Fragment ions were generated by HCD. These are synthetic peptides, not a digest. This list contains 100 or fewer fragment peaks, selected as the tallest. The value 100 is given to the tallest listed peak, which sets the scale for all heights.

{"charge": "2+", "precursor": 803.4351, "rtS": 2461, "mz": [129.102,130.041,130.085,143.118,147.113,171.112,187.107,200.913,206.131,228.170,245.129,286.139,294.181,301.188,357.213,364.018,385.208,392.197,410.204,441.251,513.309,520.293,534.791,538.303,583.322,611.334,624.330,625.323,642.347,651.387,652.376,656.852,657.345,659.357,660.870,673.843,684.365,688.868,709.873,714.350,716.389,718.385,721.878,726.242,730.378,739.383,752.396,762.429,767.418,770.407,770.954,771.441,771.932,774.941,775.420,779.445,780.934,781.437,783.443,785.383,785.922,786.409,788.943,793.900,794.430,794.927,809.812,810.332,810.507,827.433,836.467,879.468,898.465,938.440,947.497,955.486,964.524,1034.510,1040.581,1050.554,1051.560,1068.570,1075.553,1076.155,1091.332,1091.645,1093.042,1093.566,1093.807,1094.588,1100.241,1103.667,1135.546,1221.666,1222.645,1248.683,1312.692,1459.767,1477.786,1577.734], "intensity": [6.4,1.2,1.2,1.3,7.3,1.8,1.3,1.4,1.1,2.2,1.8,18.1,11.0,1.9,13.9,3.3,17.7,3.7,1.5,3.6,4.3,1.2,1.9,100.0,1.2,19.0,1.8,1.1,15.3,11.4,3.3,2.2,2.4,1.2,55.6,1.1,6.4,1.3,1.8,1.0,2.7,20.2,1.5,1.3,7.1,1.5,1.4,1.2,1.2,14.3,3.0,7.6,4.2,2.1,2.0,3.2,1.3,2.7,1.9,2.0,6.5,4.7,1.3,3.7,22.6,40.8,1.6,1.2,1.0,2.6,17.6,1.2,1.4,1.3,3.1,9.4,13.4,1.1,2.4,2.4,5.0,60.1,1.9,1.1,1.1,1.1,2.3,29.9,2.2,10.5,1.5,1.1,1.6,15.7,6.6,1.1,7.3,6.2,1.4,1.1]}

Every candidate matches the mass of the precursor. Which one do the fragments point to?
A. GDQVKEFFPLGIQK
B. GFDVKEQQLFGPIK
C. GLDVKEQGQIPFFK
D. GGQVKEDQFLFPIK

Answer: C (GLDVKEQGQIPFFK).

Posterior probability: 0.99
Assigned peaks:
y1-H2O: 129.102
y1-NH3: 130.085
a2: 143.118
y1: 147.113
b2: 171.112
VK internal: 228.170
PF internal: 245.129
b3: 286.139
y2: 294.181
a4: 357.213
b4: 385.208
PFF internal: 392.197
y3: 441.251
b5: 513.309
y4-H2O: 520.293
b10^2: 534.791
y4: 538.303
b11^2: 583.322
y10^2: 611.334
b6-H2O: 624.330
b6-NH3: 625.323
b6: 642.347
y5: 651.387
b12^2: 656.852
y11^2: 660.870
y12-NH3^2: 709.873
y12^2: 718.385
b13-NH3^2: 721.878
b13^2: 730.378
b7-H2O: 752.396
y6-NH3: 762.429
b7: 770.407
y6: 779.445
precursor-H2O^2: 794.430
precursor-NH3^2: 794.927
b8: 827.433
y7: 836.467
y8-NH3: 947.497
b9: 955.486
y8: 964.524
a10: 1040.581
b10-H2O: 1050.554
b10: 1068.570
y9-H2O: 1075.553
y9: 1093.566
y10: 1221.666
b12: 1312.692
b13: 1459.767